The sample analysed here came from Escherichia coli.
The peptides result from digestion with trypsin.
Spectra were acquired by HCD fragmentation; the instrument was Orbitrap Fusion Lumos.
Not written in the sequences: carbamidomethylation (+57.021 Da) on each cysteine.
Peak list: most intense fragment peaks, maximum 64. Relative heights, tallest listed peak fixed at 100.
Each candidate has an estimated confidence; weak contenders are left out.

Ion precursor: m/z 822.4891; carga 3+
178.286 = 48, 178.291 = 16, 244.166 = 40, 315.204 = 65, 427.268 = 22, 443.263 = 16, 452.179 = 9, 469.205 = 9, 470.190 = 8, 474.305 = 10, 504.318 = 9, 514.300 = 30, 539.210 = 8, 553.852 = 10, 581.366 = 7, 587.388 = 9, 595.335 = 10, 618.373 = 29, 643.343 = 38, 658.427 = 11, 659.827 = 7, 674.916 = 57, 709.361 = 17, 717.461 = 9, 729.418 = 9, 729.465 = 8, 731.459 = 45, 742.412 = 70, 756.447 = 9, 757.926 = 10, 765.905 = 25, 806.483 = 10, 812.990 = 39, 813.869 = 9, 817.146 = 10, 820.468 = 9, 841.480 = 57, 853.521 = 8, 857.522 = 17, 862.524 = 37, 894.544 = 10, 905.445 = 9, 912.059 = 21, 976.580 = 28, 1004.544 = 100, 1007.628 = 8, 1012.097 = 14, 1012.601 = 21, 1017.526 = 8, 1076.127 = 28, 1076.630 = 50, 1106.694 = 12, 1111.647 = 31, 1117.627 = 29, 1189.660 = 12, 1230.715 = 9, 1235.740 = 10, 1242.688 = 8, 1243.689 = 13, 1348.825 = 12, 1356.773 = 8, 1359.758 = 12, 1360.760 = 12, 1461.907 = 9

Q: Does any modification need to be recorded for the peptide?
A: None to report.

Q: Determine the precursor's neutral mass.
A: Evaluating 3 × (m/z − 1.00728) gives 2464.445 Da.

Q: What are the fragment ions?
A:
y2 +PK: 244.166
y3 +A: 315.204
y4 +Q: 443.263
y5 +A: 514.300
y6 +E: 643.343
y7 +V: 742.412
y8 +V: 841.480
y9 +Y: 1004.544
y10 +I: 1117.627
y11 +L: 1230.715
y12 +E: 1359.758
y20++: 1076.630
b4: 427.268
b9: 894.544
b10 +L: 1007.628
b10++: 504.318
b11 +V: 1106.694
b11++: 553.852
b12 +E: 1235.740
b12++: 618.373
b13 +L: 1348.825
b13++: 674.916
b14 +I: 1461.907
b14++: 731.459
b15++ +Y: 812.990
b16++ +V: 862.524
b17++ +V: 912.059
b18++ +E: 976.580
b19++ +A: 1012.097
b20++ +Q: 1076.127
b21++ +A: 1111.647
b16-H2O++: 853.521
internal PVGTLL: 581.366
b19++ isotope: 1012.601
y12 isotope: 1360.760

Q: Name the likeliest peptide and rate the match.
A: NKALPVGTLLVELIYVVEAQAPK
Confidence in the match: secure, 99%
Other possibilities: none in contention

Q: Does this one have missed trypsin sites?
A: No cut occurred after K2, so the count is 1.

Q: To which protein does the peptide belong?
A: RNA polymerase-associated protein RapA (rapA, P60241), residues 806 to 828.

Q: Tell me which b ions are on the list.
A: b4, b9, b10, b11, b12, b13, b14, b15, b16, b17, b18, b19, b20 and b21.